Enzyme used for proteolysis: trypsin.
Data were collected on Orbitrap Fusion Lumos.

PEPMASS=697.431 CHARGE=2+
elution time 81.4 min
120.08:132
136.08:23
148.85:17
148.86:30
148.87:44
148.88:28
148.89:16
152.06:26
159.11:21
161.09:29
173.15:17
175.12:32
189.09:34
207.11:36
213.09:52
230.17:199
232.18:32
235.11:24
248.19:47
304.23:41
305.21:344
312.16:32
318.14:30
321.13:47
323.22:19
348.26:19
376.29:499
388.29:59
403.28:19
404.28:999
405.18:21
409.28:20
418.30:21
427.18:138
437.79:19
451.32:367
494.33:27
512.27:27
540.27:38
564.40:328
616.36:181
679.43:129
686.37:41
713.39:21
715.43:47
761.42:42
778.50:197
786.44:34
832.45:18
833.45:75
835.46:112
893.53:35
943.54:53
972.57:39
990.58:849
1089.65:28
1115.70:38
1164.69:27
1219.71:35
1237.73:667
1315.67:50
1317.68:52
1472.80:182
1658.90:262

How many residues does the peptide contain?
7 residues in total.

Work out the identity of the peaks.
b1+ (404.28); y6+ (990.58); a1+ (376.29); y1+ (451.32); cleaved tag (305.21); y2+ (564.40); y4+ (778.50); b3+ (616.36); int(PDVD) (427.18); y3+ (679.43); b6+ (943.54); int(PD) (213.09); b4+ (715.43); y6-H2O+ (972.57); int(PDVDI) (540.27); y5+ (893.53); int(PDV) (312.16)

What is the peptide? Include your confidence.
1. (tmtpro)-VPDVDIK(tmtpro) [0.99]